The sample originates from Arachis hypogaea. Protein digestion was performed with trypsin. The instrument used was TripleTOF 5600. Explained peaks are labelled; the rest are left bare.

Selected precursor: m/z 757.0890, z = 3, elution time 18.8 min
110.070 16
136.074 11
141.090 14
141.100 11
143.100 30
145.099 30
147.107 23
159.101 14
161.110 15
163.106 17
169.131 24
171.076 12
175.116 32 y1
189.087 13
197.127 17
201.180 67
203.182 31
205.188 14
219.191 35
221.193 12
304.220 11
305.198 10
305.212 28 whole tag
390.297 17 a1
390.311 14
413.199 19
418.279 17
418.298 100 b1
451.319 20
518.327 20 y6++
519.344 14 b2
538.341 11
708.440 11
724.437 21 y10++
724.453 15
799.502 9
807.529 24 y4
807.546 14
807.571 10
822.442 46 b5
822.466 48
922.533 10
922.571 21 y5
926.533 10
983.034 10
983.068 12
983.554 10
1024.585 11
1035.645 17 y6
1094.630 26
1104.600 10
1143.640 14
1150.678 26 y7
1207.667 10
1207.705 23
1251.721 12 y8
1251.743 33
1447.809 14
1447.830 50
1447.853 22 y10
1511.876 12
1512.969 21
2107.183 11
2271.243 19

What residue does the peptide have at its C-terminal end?
R (arginine).

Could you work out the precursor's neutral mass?
Neutral mass: 2268.245 Da; formula: (m/z − 1.00728) × 3.

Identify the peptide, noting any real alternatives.
[iTRAQ8plex]-ITSTDPVTDIDVTK[iTRAQ8plex]R
Confidence: very high, 99%
Alternative assignments: none close

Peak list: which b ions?
b1, b2 and b5.